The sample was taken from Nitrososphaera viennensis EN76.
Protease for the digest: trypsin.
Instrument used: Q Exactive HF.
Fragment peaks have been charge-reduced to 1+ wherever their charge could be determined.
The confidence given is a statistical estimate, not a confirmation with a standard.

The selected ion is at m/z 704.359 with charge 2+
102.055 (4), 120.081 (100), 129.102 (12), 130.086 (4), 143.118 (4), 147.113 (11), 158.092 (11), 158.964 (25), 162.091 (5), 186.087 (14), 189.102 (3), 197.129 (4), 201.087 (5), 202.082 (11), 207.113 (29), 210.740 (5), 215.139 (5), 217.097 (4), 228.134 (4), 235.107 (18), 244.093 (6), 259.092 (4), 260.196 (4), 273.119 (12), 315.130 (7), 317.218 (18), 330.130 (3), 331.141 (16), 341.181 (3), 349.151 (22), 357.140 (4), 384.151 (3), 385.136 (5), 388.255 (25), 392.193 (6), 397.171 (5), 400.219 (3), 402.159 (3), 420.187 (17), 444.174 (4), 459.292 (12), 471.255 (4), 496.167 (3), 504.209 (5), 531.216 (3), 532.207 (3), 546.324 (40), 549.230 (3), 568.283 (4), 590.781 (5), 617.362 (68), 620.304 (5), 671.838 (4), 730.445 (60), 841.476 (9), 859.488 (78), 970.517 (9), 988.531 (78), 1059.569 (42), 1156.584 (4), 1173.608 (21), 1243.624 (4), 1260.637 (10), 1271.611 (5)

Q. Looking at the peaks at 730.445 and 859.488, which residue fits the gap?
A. The peaks are 129.043 apart, matching glutamate (E) with residue mass 129.043.

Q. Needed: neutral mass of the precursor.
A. 1406.703 Da, i.e. (m/z − 1.00728) × 2.

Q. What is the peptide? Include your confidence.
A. FSNAEELASAAGLK, 0.99

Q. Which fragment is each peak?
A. imm E at 102.06, imm F at 120.08, y1-H2O at 129.10, y1-NH3 at 130.09, y1 at 147.11, int(NA-CO) at 158.09, int(NA) at 186.09, int(AE) at 201.09, int(SN) at 202.08, a2 at 207.11, b2-H2O at 217.10, b2 at 235.11, int(EE) at 259.09, y2 at 260.20, int(SNA) at 273.12, int(NAE) at 315.13, y3 at 317.22, int(AEE) at 330.13, b3-H2O at 331.14, b3 at 349.15, y4 at 388.26, a4 at 392.19, int(SNAE) at 402.16, b4 at 420.19, int(NAEE) at 444.17, y5 at 459.29, b5-H2O at 531.22, b5-NH3 at 532.21, y6 at 546.32, b5 at 549.23, y7 at 617.36, y8 at 730.45, y9-H2O at 841.48, y9 at 859.49, y10-H2O at 970.52, y10 at 988.53, y11 at 1059.57, y12-NH3 at 1156.58, y12 at 1173.61, y13-NH3 at 1243.62, y13 at 1260.64

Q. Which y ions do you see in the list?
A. y1, y2, y3, y4, y5, y6, y7, y8, y9, y10, y11, y12 and y13.

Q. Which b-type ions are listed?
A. b2, b3, b4 and b5.